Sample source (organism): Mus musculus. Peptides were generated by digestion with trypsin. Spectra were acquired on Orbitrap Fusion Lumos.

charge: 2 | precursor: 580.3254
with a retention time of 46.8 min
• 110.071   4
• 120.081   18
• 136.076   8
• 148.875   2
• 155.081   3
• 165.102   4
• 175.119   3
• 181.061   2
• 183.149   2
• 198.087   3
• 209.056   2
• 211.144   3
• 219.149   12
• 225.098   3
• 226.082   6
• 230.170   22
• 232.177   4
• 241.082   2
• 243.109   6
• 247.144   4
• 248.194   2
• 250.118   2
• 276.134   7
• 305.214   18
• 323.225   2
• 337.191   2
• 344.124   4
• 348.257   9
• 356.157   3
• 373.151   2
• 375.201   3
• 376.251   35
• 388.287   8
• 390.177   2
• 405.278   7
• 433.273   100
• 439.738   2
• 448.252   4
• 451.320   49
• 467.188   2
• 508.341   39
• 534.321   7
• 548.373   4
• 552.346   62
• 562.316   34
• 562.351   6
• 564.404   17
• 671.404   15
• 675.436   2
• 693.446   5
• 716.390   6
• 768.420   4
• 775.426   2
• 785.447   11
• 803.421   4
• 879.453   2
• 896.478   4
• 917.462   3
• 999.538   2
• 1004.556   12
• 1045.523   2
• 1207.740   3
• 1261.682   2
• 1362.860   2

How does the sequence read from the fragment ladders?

The 2+ precursor ion, m/z 580.3254, has neutral mass 1158.636 Da.

With water plus a proton (19.018) as the starting point, the y ladder from the C-terminus reads:
y1 451.320: +432.302 = K(+304.21)
y2 508.341: +57.021 = G
y3 671.404: +163.063 = Y
y4 785.447: +114.043 = N
Delta mass, final y ion to intact peptide (MH+): 374.20 = a stretch of undetermined residues

b ladder from the N-terminus, baseline proton = 1.007:
b2 247.144: +246.137 = a gap (could be F + V, in either order)
b3 375.201: +128.057 = Q

Together the steps give [246.137]QNYGK[TMTpro], with each open stretch written as its mass.

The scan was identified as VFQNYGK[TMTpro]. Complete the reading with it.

VF weighs 246.137, for the gap of 246.137.
The whole peptide comes to 1158.636 Da, against 1158.636 measured.

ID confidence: 98%
Ion assignments:
| m/z | ion |
|---|---|
| 120.08 | immonium F |
| 136.08 | immonium Y |
| 219.15 | a2 |
| 247.14 | b2 |
| 305.21 | whole tag |
| 375.20 | b3 |
| 390.18 | internal FQN |
| 451.32 | y1 |
| 508.34 | y2 |
| 671.40 | y3 |
| 768.42 | y4-NH3 |
| 785.45 | y4 |
| 896.48 | y5-NH3 |